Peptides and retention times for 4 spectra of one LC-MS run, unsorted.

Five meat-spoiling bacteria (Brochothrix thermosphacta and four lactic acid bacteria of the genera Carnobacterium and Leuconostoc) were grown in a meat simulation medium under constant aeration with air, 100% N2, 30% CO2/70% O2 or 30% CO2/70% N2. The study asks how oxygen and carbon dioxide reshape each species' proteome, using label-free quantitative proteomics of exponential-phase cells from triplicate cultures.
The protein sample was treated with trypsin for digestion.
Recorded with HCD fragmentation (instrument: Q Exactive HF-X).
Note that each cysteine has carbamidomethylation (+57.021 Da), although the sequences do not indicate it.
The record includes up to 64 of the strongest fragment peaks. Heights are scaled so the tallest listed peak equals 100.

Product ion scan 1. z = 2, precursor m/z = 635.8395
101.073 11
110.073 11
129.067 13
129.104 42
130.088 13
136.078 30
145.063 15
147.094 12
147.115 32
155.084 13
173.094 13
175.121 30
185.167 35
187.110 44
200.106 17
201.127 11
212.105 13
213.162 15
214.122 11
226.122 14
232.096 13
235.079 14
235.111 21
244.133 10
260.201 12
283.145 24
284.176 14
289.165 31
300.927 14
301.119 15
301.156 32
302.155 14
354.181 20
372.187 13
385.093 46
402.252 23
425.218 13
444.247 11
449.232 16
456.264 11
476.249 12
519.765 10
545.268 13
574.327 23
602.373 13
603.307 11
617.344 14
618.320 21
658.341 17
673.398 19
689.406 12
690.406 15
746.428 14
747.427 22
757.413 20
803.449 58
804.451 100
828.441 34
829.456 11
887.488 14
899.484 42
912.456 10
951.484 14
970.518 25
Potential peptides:
#1 AGATAAAVW[Oxidation]TAHK (90%)
What each peak is:
* 899.484 = y8
* 129.104 = y1-H2O
* 828.441 = y7
* 301.156 = b4
* 147.115 = y1
* 970.518 = y9
* 283.145 = b4-H2O
* 757.413 = y6
* 354.181 = b5-H2O
* 200.106 = b3
* 658.341 = y5
* 226.122 = int ATA-H2O
* 284.176 = y2
* 425.218 = b6-H2O
* 129.067 = b2
* 130.088 = y1-NH3
* 372.187 = b5
* 110.073 = immonium H
* 101.073 = a2
* 456.264 = y4
* 214.122 = int AAA
* 244.133 = int ATA
Eluted at 32.4 min

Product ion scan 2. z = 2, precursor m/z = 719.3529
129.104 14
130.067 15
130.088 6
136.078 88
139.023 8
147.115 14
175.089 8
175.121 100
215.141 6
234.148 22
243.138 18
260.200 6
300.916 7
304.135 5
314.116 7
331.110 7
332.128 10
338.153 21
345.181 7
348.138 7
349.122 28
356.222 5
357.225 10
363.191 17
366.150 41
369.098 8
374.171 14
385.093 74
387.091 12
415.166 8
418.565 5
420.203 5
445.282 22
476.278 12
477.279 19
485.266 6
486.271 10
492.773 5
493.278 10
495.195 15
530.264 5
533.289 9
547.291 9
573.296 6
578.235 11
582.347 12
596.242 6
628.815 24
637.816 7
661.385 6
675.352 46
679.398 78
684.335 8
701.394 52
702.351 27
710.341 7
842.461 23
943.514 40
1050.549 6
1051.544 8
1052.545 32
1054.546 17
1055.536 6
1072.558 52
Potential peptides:
#1 YW[Oxidation]ETYPHGQLK (90%)
What each peak is:
* 136.078 = immonium Y
* 679.398 = y6
* 1072.558 = y9
* 366.150 = b2
* 943.514 = y8
* 628.815 = y10-H2O++
* 842.461 = y7
* 445.282 = y4
* 338.153 = a2
* 1054.546 = y9-H2O
* 495.195 = b3
* 129.104 = y1-H2O
* 147.115 = y1
* 582.347 = y5
* 578.235 = b4-H2O
* 332.128 = int W[Oxidation]E
* 533.289 = int PHGQL
* 710.341 = precursor-H2O++
* 637.816 = y10++
* 314.116 = int W[Oxidation]E-H2O
* 348.138 = b2-H2O
* 260.200 = y2
* 596.242 = b4
* 1055.536 = y9-NH3
* 130.088 = y1-NH3
* 420.203 = int PHGQ
* 304.135 = int W[Oxidation]E-CO
Eluted at 34.3 min

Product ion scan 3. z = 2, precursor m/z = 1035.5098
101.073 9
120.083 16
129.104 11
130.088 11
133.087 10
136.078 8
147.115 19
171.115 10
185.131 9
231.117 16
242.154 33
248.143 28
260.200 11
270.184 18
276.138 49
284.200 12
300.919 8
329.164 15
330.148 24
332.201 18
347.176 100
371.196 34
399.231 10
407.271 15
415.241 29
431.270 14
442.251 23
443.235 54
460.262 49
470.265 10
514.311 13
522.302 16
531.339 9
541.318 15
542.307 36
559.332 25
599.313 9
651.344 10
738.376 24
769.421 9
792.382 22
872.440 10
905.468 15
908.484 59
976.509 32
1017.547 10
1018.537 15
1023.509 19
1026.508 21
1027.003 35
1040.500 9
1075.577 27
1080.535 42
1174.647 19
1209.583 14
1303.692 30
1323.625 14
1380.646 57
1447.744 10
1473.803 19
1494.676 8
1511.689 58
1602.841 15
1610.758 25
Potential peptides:
#1 QFALVMGNEGN[Deamidated]GLSEDFLK (99%)
What each peak is:
* 347.176 = b3
* 908.484 = y8
* 1511.689 = y14
* 1380.646 = y13
* 443.235 = b4-NH3
* 276.138 = b2
* 460.262 = b4
* 1080.535 = y10
* 542.307 = b5-NH3
* 1027.003 = precursor-NH3++
* 415.241 = int ALVM
* 248.143 = a2
* 559.332 = b5
* 1610.758 = y15
* 738.376 = y6
* 330.148 = b3-NH3
* 442.251 = b4-H2O
* 1026.508 = precursor-H2O++
* 1023.509 = y9
* 147.115 = y1
* 332.201 = int FAL
* 522.302 = y4
* 120.083 = immonium F
* 407.271 = y3
* 329.164 = b3-H2O
* 541.318 = b5-H2O
* 1323.625 = y12
* 1209.583 = y11
* 431.270 = int FALV
* 284.200 = int ALV
* 129.104 = y1-H2O
* 130.088 = y1-NH3
* 260.200 = y2
* 651.344 = y5
* 171.115 = int GL
* 101.073 = a1
* 185.131 = int AL
* 531.339 = a5
Eluted at 60.2 min

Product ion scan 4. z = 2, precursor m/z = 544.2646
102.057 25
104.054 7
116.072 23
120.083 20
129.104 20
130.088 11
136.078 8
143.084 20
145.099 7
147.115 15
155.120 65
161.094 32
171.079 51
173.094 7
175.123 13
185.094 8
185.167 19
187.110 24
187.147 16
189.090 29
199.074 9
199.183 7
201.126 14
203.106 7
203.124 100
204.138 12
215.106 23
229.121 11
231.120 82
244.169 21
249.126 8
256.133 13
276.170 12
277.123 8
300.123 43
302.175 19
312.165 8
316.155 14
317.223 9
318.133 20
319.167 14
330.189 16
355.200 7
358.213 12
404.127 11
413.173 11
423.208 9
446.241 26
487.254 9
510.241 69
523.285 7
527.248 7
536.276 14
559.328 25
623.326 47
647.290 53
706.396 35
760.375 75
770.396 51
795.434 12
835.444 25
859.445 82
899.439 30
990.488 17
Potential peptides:
#1 STEFLSM[Oxidation]TR (99%)
What each peak is:
* 510.241 = y4
* 171.079 = b2-H2O
* 770.396 = y6
* 623.326 = y5
* 300.123 = b3-H2O
* 706.396 = y6-CH4SO
* 161.094 = a2
* 899.439 = y7
* 189.090 = b2
* 446.241 = y4-CH4SO
* 835.444 = y7-CH4SO
* 559.328 = y5-CH4SO
* 102.057 = immonium E
* 120.083 = immonium F
* 318.133 = b3
* 175.123 = y1
* 276.170 = y2
* 423.208 = y3
* 312.165 = y5++
* 104.054 = immonium M
Eluted at 37.1 min